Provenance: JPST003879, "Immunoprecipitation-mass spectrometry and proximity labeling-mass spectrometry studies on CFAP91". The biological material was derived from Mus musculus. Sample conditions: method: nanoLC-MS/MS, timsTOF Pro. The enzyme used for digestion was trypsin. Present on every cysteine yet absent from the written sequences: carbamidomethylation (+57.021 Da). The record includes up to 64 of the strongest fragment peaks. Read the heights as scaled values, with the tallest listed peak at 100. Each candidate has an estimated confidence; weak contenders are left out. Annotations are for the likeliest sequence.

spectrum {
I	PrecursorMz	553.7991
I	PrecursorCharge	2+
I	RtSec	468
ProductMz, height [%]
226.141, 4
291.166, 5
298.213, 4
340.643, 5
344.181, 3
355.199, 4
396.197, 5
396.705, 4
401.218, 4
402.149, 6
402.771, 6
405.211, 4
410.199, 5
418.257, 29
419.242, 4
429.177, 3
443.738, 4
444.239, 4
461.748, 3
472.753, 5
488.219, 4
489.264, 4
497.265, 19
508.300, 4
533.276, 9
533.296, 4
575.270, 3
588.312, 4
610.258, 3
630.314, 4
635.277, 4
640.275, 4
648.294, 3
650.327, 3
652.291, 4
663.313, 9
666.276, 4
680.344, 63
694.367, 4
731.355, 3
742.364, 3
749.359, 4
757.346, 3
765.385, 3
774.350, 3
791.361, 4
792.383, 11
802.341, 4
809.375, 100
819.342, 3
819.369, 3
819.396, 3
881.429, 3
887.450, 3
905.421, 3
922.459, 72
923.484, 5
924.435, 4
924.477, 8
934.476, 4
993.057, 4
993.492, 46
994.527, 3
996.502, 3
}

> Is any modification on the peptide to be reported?
None.

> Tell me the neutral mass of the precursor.
A neutral mass of 1105.584 Da follows from (m/z − 1.00728) × 2.

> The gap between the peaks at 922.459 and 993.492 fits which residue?
Subtraction gives 71.033, which matches the residue mass of alanine (A) (71.037).

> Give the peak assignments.
y6 at 809.38, y7 at 922.46, y5 at 680.34, y8 at 993.49, y5-NH3 at 663.31, y4 at 533.28, y6-H2O at 791.36, y3-NH3 at 401.22, b3 at 298.21, y7-NH3 at 905.42

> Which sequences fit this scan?
IALEFDKDR
Assignment confidence: 99%

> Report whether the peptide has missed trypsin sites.
The enzyme failed to cut after K7, giving a count of 1.